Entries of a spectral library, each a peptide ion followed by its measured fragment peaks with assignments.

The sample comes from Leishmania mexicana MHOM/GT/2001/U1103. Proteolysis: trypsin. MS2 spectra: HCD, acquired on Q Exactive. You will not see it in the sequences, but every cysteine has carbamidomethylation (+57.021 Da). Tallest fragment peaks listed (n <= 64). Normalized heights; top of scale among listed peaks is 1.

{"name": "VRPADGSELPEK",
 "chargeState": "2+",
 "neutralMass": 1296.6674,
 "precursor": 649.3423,
 "peaks": [[185.103,0.01],[197.128,0.02],[199.108,0.15,"internal-PE-28"],[211.144,0.01,"internal-LP"],[227.103,0.22,"internal-PE"],[239.150,0.27,"b2-17"],[239.172,0.02],[240.133,0.04],[245.115,0.02],[256.177,0.12,"b2"],[257.123,0.02],[258.145,0.14,"y2-18"],[276.156,0.11,"y2"],[284.124,0.04,"internal-PAD"],[286.138,0.02],[337.185,0.07],[355.197,0.05,"y3-18"],[359.170,0.01],[373.208,0.51,"y3"],[376.196,0.03],[404.194,0.04],[424.269,0.01,"b4"],[441.293,0.02],[467.307,0.01],[475.268,0.02],[486.297,0.07,"y4"],[489.027,0.01],[502.299,0.01],[537.379,0.01],[539.209,0.03],[539.293,0.25,"b5"],[550.246,0.01],[557.219,0.05,"internal-PADGSE"],[558.351,0.01],[596.313,0.04,"b6"],[629.355,0.01],[642.309,0.04],[646.344,0.01],[665.337,0.04,"b7-18"],[670.307,0.01],[683.342,0.08,"b7"],[742.365,0.01,"y7-17"],[759.384,0.02,"y7"],[782.365,0.01],[784.395,0.26,"a8"],[794.376,0.03,"b8-18"],[812.389,1.00,"b8"],[897.477,0.34,"a9"],[907.465,0.01,"b9-18"],[925.472,0.44,"b9"],[1042.506,0.07,"y10"],[1123.567,0.12,"a11"],[1151.573,0.09,"b11"]]}
Confidence: near certain, 99%

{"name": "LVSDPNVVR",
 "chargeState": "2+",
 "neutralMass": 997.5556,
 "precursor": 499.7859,
 "peaks": [[185.165,0.31,"a2"],[187.107,0.02,"internal-VS"],[212.103,0.07,"internal-PN"],[213.160,0.06,"b2"],[257.160,0.01,"y2-17"],[274.188,0.02,"y2"],[275.125,0.01],[292.679,0.01,"y5^2+"],[311.171,0.08,"internal-PNV"],[360.198,0.01],[371.204,0.06],[373.256,0.02,"y3"],[410.238,0.02,"internal-PNVV"],[470.272,0.02,"y4-17"],[472.252,0.03],[487.301,0.02,"y4"],[507.266,0.01],[513.225,0.02],[531.276,0.03],[564.288,0.04],[567.325,0.05,"y5-17"],[584.351,1.00,"y5"],[699.380,0.02,"y6"],[727.358,0.02],[786.410,0.25,"y7"],[796.397,0.01],[885.478,0.04,"y8"]]}
Confidence: near certain, 99%

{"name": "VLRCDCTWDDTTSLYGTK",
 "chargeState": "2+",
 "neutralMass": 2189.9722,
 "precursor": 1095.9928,
 "peaks": [[214.118,0.05],[217.081,0.09,"internal-DT"],[221.091,0.08,"internal-YG"],[226.119,0.06],[230.150,0.13,"y2-18"],[245.077,0.12],[248.160,0.26,"y2"],[251.103,0.10],[283.143,0.07],[287.171,0.06,"y3-18"],[301.782,0.05],[305.182,1.00,"y3"],[369.261,0.12,"b3"],[400.753,0.06],[415.143,0.09],[450.236,0.11,"y4-18"],[452.575,0.07],[468.245,0.99,"y4"],[547.304,0.07],[563.189,0.07,"internal-DCTW"],[572.334,0.08],[581.327,0.10,"y5"],[603.758,0.07,"b9^2+"],[622.263,0.06],[625.719,0.07],[644.318,0.70,"b5"],[661.768,0.07],[668.355,0.12,"y6"],[711.783,0.10,"b11^2+"],[747.505,0.07],[756.820,0.08],[769.404,0.07,"y7"],[788.336,0.09],[796.399,0.09],[804.346,0.13,"b6"],[870.449,0.13,"y8"],[905.395,0.33,"b7"],[985.480,0.07,"y9"],[1013.437,0.08],[1035.012,0.08],[1086.996,0.12,"p-18^2+"],[1091.479,0.23,"b8"],[1099.509,0.24],[1134.540,0.09],[1206.507,0.66,"b9"],[1295.624,0.42],[1321.529,0.79,"b10"],[1327.636,0.29],[1592.614,0.12],[1610.661,0.13,"b13"],[1695.764,0.51],[1723.788,0.19],[1858.803,0.12,"a15"],[1859.814,0.22,"a15 iso1"],[1886.791,0.13,"b15"],[1943.866,0.10]]}
Confidence: near certain, 99%

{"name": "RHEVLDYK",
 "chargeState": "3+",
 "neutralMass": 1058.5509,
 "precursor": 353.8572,
 "peaks": [[183.113,0.22],[197.165,0.13],[199.180,0.23],[201.123,0.16],[212.108,0.28,"b3^2+"],[213.087,0.14],[221.103,0.11],[225.098,0.60],[229.118,0.12],[233.092,0.16],[238.639,0.12],[239.113,0.10],[247.645,0.24],[249.098,0.25],[249.145,0.13],[251.102,0.21],[253.166,0.11],[260.196,0.10],[261.643,0.12,"b4^2+"],[266.173,0.15,"a2"],[267.116,0.94],[269.127,0.10],[274.188,0.24],[277.140,0.18,"b2-17"],[283.165,0.14],[283.666,0.19],[286.152,0.13],[294.168,0.76,"b2"],[304.161,0.25],[310.176,0.61,"y2"],[338.182,0.27],[369.186,0.20],[385.220,0.10],[387.199,0.14],[390.207,0.20],[395.215,0.22,"a3"],[403.228,0.13],[409.219,0.10],[423.210,1.00,"b3"],[425.203,0.17,"y3"],[494.282,0.24,"a4"],[500.281,0.11],[514.255,0.11],[522.277,0.49,"b4"],[528.277,0.18],[529.272,0.10],[532.266,0.10],[538.286,0.12,"y4"],[557.269,0.12],[574.293,0.12],[575.299,0.12],[587.277,0.13],[588.352,0.14],[589.350,0.15],[615.272,0.20],[658.314,0.33],[665.326,0.10],[685.362,0.15],[686.302,0.43],[702.388,0.39],[703.392,0.57],[750.389,0.17,"b6"],[771.401,0.11],[799.392,0.11]]}
Confidence: near certain, 99%

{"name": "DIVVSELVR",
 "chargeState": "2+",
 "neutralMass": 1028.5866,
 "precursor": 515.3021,
 "peaks": [[183.113,0.03],[185.165,0.01,"internal-IV-28"],[187.145,0.02],[199.144,0.03,"internal-VV"],[199.180,0.03],[201.123,1.00,"a2"],[201.143,0.02],[213.159,0.02,"internal-IV"],[215.140,0.02],[217.082,0.08,"internal-SE"],[218.150,0.03],[227.176,0.02],[229.118,0.35,"b2"],[257.160,0.03,"y2-17"],[258.896,0.02],[271.174,0.02],[274.187,0.03,"y2"],[288.204,0.02],[298.139,0.02,"internal-VSE-18"],[302.084,0.02],[304.973,0.02],[316.150,0.03,"internal-VSE"],[319.112,0.10],[328.189,0.08,"b3"],[330.164,0.04,"internal-SEL"],[333.186,0.02],[387.273,0.07,"y3"],[411.221,0.02],[415.218,0.02,"internal-VVSE"],[429.235,0.03,"internal-VSEL"],[466.177,0.02],[603.345,0.46,"y5"],[702.415,0.48,"y6"],[703.427,0.15],[764.364,0.02],[801.484,0.44,"y7"],[804.394,0.02]]}
Confidence: near certain, 99%